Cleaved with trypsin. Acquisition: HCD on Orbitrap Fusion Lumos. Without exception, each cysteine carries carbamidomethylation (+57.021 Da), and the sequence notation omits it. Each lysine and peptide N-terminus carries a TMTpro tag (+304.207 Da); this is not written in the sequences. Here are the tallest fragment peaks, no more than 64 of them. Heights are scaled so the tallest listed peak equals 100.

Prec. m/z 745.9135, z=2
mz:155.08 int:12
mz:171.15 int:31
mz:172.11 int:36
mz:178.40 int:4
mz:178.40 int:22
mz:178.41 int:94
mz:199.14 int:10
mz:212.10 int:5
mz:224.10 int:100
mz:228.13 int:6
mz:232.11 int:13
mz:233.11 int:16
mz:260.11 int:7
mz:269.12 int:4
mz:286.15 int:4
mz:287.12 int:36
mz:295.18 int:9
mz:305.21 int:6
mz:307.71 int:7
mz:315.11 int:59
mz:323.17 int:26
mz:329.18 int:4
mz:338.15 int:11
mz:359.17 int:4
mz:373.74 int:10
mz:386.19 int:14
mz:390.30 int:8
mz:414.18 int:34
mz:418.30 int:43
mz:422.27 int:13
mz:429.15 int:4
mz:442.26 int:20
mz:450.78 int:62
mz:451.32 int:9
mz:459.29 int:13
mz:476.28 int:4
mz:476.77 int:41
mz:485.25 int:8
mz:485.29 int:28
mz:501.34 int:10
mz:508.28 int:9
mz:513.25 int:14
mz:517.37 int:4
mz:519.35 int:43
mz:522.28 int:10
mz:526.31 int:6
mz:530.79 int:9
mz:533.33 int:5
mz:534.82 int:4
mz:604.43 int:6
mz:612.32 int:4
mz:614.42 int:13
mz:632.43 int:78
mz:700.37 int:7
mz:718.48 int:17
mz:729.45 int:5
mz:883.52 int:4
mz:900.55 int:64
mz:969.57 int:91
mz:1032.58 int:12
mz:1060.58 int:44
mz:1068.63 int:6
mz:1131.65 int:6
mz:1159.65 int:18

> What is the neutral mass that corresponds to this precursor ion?
1489.812 Da, found by subtracting 1.00728 from the m/z and multiplying the difference by 2.

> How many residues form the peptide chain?
11 amino acid residues.

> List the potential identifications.
ITINPGCVVVD
Probability: 0.99

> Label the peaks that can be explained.
- b3, 632.43
- b6, 900.55
- internal PGC, 315.11
- b7, 1060.58
- b2, 519.35
- b1, 418.30
- internal PGCV, 414.18
- b8, 1159.65
- y2, 233.11
- internal PGCVV, 513.25
- b3-H2O, 614.42
- a7, 1032.58
- b2-H2O, 501.34
- a1, 390.30
- a3, 604.43
- a8, 1131.65
- tag ion, 305.21
- b4-NH3, 729.45
- internal CVV, 359.17
- internal TIN, 329.18
- b6-NH3, 883.52
- internal PGCVVV, 612.32
- internal NPG, 269.12
- internal NPGC, 429.15